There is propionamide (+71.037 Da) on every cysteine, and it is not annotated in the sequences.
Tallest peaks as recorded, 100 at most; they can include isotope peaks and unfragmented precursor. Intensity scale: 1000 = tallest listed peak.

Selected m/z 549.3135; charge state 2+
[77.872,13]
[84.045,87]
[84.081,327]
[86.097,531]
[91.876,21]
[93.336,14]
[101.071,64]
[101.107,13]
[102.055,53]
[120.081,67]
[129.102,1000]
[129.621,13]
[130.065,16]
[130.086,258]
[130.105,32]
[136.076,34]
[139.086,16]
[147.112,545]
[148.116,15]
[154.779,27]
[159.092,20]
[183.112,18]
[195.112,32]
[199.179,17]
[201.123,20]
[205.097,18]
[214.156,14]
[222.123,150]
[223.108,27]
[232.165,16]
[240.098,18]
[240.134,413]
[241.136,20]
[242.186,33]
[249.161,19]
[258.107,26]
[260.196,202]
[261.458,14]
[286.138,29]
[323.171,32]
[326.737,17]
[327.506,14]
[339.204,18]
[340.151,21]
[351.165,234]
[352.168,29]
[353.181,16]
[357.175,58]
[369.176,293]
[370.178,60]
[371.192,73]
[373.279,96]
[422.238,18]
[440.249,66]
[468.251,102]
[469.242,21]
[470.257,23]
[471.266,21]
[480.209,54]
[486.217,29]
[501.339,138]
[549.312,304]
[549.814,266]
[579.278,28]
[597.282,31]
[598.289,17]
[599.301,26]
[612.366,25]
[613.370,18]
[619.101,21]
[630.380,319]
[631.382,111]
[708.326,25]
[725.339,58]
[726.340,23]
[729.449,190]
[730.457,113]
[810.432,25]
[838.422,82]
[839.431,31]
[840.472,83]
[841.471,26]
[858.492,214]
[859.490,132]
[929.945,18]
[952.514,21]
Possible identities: {"(pyro)-QKEVEQLIK": 0.99}
Modifications: cyclisation to pyroglutamate on the N-terminus
Mass error: -0.3 ppm
Matched intensity: 86%
Backbone bonds with an ion: 7 of 8
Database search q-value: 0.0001
Protein: Proteasome subunit alpha type-4 (PSMA4, P25789)
Taxon: Homo sapiens
Order taken from the database: Q1-K2
Fragment assignments:
- y1, 147.112
- y2, 260.196
- y3, 373.279
- y4, 501.339
- y5, 630.380
- y6, 729.449
- y7, 858.492
- b2, 240.134
- b3, 369.176
- b5, 597.282
- b6, 725.339
- b7, 838.422
- y1-H2O, 129.102
- y1-NH3, 130.086
- y2-H2O, 242.186
- y5-H2O, 612.366
- b2-H2O, 222.123
- b2-NH3, 223.108
- b3-H2O, 351.165
- b5-H2O, 579.278
- a1, 84.045
- a7, 810.432
- p++, 549.312
- internal EQ-H2O, 240.098
- internal EQ, 258.107
- internal EQL-H2O, 353.181
- internal VEQ, 357.175
- internal EQL, 371.192
- internal VEQL, 470.257
- internal EVEQ, 486.217
- immonium K-NH3, 84.081
- immonium L/I, 86.097
- immonium Q, 101.071
- immonium K, 101.107
- immonium E, 102.055
- y1 isotope, 148.116
- b2 isotope, 241.136
- b3-H2O isotope, 352.168
- b3 isotope, 370.178
- p++ isotope, 549.814
- b5 isotope, 598.289
- y5-H2O isotope, 613.370
- y5 isotope, 631.382
- b6 isotope, 726.340
- y6 isotope, 730.457
- b7 isotope, 839.431
- y7 isotope, 859.490

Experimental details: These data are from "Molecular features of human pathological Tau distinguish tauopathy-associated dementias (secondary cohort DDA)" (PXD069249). The biological source of the sample is Homo sapiens. Proteins were digested with trypsin. Run on Q Exactive HF, fragmented with HCD.